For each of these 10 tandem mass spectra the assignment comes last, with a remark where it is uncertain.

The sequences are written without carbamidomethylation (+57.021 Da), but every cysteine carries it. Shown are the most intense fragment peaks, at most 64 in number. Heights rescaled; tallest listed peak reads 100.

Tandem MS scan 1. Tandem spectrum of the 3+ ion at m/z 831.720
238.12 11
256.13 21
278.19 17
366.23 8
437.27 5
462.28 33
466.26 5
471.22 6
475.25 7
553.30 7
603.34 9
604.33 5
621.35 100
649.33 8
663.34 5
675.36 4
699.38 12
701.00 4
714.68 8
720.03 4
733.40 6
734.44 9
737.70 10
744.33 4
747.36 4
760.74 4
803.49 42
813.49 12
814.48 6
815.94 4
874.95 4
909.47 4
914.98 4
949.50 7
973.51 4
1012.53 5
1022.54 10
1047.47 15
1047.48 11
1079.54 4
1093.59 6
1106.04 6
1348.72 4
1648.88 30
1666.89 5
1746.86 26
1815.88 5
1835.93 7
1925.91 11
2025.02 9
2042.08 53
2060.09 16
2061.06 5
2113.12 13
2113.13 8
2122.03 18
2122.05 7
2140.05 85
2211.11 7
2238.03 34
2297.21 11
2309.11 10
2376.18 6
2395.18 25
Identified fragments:
y(19)-H3PO4 2140.05
y(19) 2238.03
y(4) 462.28
y(15)-H3PO4 1648.88
y(15) 1746.86
b(3) 256.13
y(2) 278.19
y(9) 1047.47
b(3)-H2O 238.12
b(7)-H3PO4 649.33
y(9)-H3PO4 949.50
y(20)-H3PO4 2211.11
y(9)-H3PO4^2 475.25
y(20)-H3PO4^2 1106.04
y(16)-H3PO4 1815.88
b(13)-H3PO4 1348.72
ID: SPAPVQS[Phospho]PR[Label:13C(6)]PQSQPPHSS[Phospho]PSPR[Label:13C(6)], 0.60 / SPAPVQS[Phospho]PR[Label:13C(6)]PQSQPPHS[Phospho]SPSPR[Label:13C(6)], 0.15 / S[Phospho]PAPVQSPR[Label:13C(6)]PQSQPPHSS[Phospho]PSPR[Label:13C(6)], 0.05 / anything else, 0.20
The doubt is over which residue is modified.

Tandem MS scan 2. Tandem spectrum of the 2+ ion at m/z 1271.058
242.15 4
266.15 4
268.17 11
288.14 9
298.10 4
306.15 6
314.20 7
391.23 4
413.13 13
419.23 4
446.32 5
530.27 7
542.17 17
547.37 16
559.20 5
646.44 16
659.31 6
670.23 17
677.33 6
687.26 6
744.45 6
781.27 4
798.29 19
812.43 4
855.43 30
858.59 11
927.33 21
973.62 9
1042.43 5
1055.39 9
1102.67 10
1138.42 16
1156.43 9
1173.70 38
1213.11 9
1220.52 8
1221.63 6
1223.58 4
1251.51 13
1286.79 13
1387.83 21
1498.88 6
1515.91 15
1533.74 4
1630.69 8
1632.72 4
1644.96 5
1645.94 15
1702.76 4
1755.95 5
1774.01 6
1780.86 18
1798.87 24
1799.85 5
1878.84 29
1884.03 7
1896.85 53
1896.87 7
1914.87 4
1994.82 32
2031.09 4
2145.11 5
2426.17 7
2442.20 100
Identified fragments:
y(18)-H3PO4 1896.85
y(18) 1994.82
y(7) 855.43
y(2) 268.17
b(3)-H2O 288.14
b(12) 1220.52
y(4) 530.27
b(3) 306.15
y(5) 659.31
y(11)-H3PO4 1223.58
b(8) 812.43
a(4) 391.23
y(16)-H3PO4 1702.76
b(4) 419.23
int PPA 266.15
ID: FSALQPPAPSGS[Phospho]TPST[Phospho]PVEFDSR[Label:13C(6)], 0.35 / FSALQPPAPS[Phospho]GSTPST[Phospho]PVEFDSR[Label:13C(6)], 0.25 / FSALQPPAPSGST[Phospho]PST[Phospho]PVEFDSR[Label:13C(6)], 0.15 / FSALQPPAPSGS[Phospho]TPS[Phospho]TPVEFDSR[Label:13C(6)], 0.05 / anything else, 0.20
The doubt is over which residue is modified.

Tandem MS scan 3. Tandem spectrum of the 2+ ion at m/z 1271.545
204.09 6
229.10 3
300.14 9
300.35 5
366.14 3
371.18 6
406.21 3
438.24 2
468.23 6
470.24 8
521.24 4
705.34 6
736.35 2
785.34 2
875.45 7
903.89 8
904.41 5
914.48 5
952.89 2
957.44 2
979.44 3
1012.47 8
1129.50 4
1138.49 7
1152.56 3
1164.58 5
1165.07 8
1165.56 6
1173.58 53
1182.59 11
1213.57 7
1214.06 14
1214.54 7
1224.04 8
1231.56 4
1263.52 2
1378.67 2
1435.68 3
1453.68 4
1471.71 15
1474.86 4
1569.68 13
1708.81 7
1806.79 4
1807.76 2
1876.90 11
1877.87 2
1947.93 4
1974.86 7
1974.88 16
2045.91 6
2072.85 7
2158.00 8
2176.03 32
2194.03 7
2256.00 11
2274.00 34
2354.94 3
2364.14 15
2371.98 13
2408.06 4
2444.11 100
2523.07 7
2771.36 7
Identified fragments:
y(22)-H3PO4 2274.00
y(19)-H3PO4 1974.88
y(14)-H3PO4 1471.71
y(14) 1569.68
y(22) 2371.98
int PMA 300.14
b(5) 470.24
y(8) 1012.47
y(17)-H3PO4^2 903.89
y(19) 2072.85
b(13) 1214.54
b(10)-H3PO4 875.45
int PMAPA 468.23
y(20)-H3PO4 2045.91
int MAPA 371.18
y(8)-H3PO4 914.48
y(17)-H3PO4 1806.79
y(22)-NH3 2354.94
y(14)-H3PO4^2 736.35
y(3) 438.24
y(14)^2 785.34
y(17)^2 952.89
ID: AVPMAPAPAS[Phospho]PGSSNDSSAR[Label:13C(6)]S[Phospho]QER[Label:13C(6)], 0.40 / AVPMAPAPAS[Phospho]PGSSNDSS[Phospho]AR[Label:13C(6)]SQER[Label:13C(6)], 0.25 / AVPMAPAPAS[Phospho]PGSSNDS[Phospho]SAR[Label:13C(6)]SQER[Label:13C(6)], 0.25
The doubt is over which residue is modified.

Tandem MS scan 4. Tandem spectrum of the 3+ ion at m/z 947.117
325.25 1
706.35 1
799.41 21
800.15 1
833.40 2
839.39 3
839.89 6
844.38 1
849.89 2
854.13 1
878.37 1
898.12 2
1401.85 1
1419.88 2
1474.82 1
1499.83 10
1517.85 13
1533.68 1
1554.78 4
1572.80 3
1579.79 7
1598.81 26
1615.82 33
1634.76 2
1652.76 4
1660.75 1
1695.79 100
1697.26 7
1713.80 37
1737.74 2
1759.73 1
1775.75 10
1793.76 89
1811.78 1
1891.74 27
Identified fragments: none made
ID: unknown

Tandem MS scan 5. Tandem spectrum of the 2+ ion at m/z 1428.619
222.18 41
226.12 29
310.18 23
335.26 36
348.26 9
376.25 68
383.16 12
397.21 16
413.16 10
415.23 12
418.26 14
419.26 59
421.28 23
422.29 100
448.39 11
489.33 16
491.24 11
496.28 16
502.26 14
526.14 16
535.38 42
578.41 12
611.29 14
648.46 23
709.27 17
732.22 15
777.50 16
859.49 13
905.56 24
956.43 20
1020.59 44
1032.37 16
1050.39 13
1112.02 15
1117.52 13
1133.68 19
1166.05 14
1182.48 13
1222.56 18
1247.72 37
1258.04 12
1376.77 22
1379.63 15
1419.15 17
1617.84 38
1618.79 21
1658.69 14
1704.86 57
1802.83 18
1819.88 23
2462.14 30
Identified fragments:
y(4) 422.29
y(16)-H3PO4 1704.86
y(9) 1020.59
y(5) 535.38
y(2) 222.18
y(15)-H3PO4 1617.84
y(11) 1247.72
y(3) 335.26
y(8) 905.56
y(17)-H3PO4 1819.88
y(6) 648.46
y(12) 1376.77
b(9)-H3PO4 956.43
y(10) 1133.68
y(16) 1802.83
b(6) 709.27
b(5)-H3PO4 496.28
y(7) 777.50
precursor-H3PO4^2 1379.63
ID: VVIDS[Phospho]DTEDSGS[Phospho]DENLDQELLSLAK[Label:2H(4)], 0.85 / VVIDS[Phospho]DTEDS[Phospho]GSDENLDQELLSLAK[Label:2H(4)], 0.05 / VVIDSDT[Phospho]EDSGS[Phospho]DENLDQELLSLAK[Label:2H(4)], 0.05
The doubt is over which residue is modified.

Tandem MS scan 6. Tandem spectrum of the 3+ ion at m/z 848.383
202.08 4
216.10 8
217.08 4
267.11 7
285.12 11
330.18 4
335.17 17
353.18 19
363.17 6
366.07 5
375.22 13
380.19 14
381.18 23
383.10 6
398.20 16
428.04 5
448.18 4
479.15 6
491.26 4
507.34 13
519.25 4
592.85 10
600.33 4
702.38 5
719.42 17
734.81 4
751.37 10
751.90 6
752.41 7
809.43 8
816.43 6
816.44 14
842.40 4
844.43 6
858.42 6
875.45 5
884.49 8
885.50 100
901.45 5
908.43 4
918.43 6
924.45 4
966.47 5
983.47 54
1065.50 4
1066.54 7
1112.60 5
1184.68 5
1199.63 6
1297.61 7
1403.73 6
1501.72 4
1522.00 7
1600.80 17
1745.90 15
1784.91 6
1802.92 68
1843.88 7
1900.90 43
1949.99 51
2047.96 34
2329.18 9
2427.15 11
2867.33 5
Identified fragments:
y(8)-H3PO4 885.50
y(19)-H3PO4 1802.92
y(8) 983.47
y(20)-H3PO4 1949.99
y(19) 1900.90
y(20) 2047.96
y(15) 1600.80
y(6) 719.42
b(4)-H3PO4 398.20
y(18)-H3PO4 1745.90
y(4) 507.34
y(3) 375.22
b(3)-H3PO4 285.12
y(14)^2 751.37
y(16)-H3PO4^2 809.43
b(2) 216.10
y(18) 1843.88
y(12) 1297.61
y(15)-H3PO4^2 751.90
b(4)-NH3 479.15
y(14)-H3PO4 1403.73
y(16)^2 858.42
b(3) 383.10
y(12)-H3PO4 1199.63
y(6)-NH3 702.38
b(3)-NH3 366.07
y(14) 1501.72
int SGG 202.08
y(12)-H3PO4^2 600.33
ID: QSS[Phospho]IFGGADVGFSGGIPS[Phospho]PDK[Label:2H(4)]GHR[Label:13C(6)], 0.80 / QS[Phospho]SIFGGADVGFSGGIPS[Phospho]PDK[Label:2H(4)]GHR[Label:13C(6)], 0.15
The doubt is over which residue is modified.

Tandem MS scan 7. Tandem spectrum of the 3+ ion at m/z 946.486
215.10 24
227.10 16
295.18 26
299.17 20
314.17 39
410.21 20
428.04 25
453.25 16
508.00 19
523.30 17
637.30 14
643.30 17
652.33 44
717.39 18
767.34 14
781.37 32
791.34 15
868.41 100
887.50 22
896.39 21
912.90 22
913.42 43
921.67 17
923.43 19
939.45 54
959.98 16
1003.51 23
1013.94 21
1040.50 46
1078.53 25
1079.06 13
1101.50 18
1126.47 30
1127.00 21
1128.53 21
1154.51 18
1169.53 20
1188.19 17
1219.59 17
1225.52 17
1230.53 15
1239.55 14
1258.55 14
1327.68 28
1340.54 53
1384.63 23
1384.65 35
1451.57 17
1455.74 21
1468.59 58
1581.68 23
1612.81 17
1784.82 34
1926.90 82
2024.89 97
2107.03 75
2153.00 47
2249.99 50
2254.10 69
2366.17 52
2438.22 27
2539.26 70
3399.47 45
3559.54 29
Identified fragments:
y(19) 2107.03
y(23) 2539.26
y(20) 2254.10
y(22) 2438.22
y(18)^2 1003.51
b(3) 299.17
y(14) 1612.81
b(5)-H2O 453.25
y(17)^2 959.98
ID: NALTALFTSSGR[Label:13C(6)]PPSQPNTQDK[Label:2H(4)]TPS[Phospho]K[Label:2H(4)], 0.15 / NALTALFTSSGR[Label:13C(6)]PPSQPNTQDK[Label:2H(4)]T[Phospho]PSK[Label:2H(4)], 0.15 / anything else, 0.70
The doubt is over which residue is modified.

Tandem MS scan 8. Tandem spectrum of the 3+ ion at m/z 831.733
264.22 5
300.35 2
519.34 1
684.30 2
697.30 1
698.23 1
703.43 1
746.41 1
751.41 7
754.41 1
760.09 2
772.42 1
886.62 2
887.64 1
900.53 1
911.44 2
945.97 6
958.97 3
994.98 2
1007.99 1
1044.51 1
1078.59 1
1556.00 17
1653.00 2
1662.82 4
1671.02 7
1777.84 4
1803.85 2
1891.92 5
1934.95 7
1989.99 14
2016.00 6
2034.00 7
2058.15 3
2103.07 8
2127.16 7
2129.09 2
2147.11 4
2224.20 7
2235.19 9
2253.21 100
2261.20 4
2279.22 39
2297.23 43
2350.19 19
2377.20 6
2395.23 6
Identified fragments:
y(13) 1556.00
y(18)-H3PO4 2127.16
y(14) 1671.02
y(2) 264.22
y(17) 2058.15
y(8) 886.62
y(14)-H2O 1653.00
y(15)^2 900.53
ID: T[Phospho]SS[Phospho]EEEDSR[Label:13C(6)]R[Label:13C(6)]EEPSLLLVLK[Label:2H(4)], 0.30 / T[Phospho]S[Phospho]SEEEDSR[Label:13C(6)]R[Label:13C(6)]EEPSLLLVLK[Label:2H(4)], 0.25 / TS[Phospho]S[Phospho]EEEDSR[Label:13C(6)]R[Label:13C(6)]EEPSLLLVLK[Label:2H(4)], 0.15 / anything else, 0.30
The doubt is over which residue is modified.

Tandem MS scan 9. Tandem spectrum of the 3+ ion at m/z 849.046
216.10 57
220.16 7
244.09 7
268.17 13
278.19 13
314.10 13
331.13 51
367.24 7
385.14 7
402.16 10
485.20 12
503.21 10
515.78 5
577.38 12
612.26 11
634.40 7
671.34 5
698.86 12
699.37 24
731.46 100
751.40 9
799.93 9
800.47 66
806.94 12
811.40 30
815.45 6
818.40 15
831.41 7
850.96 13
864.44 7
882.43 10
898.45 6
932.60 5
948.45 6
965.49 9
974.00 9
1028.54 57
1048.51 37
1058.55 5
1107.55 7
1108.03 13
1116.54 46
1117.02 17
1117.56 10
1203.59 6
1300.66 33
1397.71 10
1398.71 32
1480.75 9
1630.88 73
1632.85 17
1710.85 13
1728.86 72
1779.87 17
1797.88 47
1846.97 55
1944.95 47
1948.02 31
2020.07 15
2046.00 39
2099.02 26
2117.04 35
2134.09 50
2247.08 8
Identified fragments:
y(7) 731.46
y(16)-H3PO4 1630.88
y(16) 1728.86
y(8)-H3PO4 800.47
b(2) 216.10
b(3) 331.13
y(17)-H3PO4 1797.88
y(18)-H3PO4 1944.95
y(21)-H3PO4^2 1116.54
y(19)-H3PO4 2046.00
y(20)-H3PO4 2117.04
b(3)-NH3 314.10
y(2) 268.17
y(20)^2 1108.03
y(16)-H2O 1710.85
y(5) 577.38
b(5)-H2O 485.20
b(5) 503.21
b(4) 402.16
y(3) 367.24
b(4)-NH3 385.14
y(6) 634.40
int QD 244.09
y(8) 898.45
y(9)-H3PO4 932.60
y(9)^2 515.78
y(12)-NH3^2 671.34
ID: SQDATFS[Phospho]PGSEQAEK[Label:2H(4)]S[Phospho]PGPIVSR[Label:13C(6)], 0.85 / SQDATFSPGS[Phospho]EQAEK[Label:2H(4)]S[Phospho]PGPIVSR[Label:13C(6)], 0.15
The doubt is over which residue is modified.

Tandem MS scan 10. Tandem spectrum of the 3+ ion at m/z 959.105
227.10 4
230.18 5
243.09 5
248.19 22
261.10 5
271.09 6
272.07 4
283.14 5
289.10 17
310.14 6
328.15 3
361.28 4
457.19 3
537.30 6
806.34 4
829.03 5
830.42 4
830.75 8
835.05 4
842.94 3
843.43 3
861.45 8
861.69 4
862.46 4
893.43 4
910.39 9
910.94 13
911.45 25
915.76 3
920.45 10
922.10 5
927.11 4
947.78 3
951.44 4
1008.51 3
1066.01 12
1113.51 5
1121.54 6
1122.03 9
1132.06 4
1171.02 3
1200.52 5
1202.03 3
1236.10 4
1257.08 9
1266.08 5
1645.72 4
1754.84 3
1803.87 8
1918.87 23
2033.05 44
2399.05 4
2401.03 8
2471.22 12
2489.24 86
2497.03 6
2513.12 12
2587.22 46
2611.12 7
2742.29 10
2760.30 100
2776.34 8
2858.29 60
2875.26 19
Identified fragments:
y(21)-H3PO4 2489.24
y(21) 2587.22
y(17)-H3PO4 2033.05
y(2) 248.19
b(2) 289.10
y(17)^2 1066.01
y(18)-NH3^2 1122.03
int PET-H2O 310.14
b(20)-H2O 2497.03
b(2)-H2O 271.09
y(18)-H2O^2 1121.54
y(2)-H2O 230.18
a(2) 261.10
y(3) 361.28
b(2)-NH3 272.07
int PETE 457.19
int PET 328.15
ID: QCPETEPHDTK[Label:2H(4)]EENS[Phospho]R[Label:13C(6)]DLEELPK[Label:2H(4)], 0.45 / QCPETEPHDT[Phospho]K[Label:2H(4)]EENSR[Label:13C(6)]DLEELPK[Label:2H(4)], 0.10 / anything else, 0.45
The doubt is over which residue is modified.

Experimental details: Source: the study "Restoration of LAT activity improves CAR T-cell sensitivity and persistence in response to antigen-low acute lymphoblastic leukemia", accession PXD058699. Sample species: Homo sapiens. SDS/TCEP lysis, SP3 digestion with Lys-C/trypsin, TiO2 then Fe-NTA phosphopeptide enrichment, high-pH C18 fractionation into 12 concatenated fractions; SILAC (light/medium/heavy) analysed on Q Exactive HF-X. For digestion, trypsin was used. Spectrometer: Q Exactive HF-X. The software merged each recognised isotope cluster into one peak at charge 1.